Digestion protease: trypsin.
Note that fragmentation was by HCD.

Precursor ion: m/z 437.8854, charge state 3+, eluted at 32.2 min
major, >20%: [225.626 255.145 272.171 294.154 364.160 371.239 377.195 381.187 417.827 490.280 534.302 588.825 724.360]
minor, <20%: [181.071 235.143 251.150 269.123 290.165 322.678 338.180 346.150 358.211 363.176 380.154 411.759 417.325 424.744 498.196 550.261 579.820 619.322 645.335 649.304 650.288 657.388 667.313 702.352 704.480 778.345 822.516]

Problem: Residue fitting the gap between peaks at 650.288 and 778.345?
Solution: The step is 128.057; glutamine (Q) has residue mass 128.059 and matches it.

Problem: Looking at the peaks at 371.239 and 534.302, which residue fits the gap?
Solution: Observed difference: 163.063. Matching residue: tyrosine (Y). Residue mass: 163.063.

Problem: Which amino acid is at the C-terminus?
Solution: That is arginine (R).

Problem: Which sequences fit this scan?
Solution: [+43.0058]-HLSPDGQYVPR
Confidence: 99%

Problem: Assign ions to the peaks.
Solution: [(272.17, "y2"), (371.24, "y3"), (534.30, "y4"), (181.07, "b1"), (294.15, "b2"), (381.19, "b3"), (650.29, "b6"), (778.35, "b7"), (255.15, "y2-17"), (645.34, "y5-17"), (702.35, "y6-17"), (363.18, "b3-18")]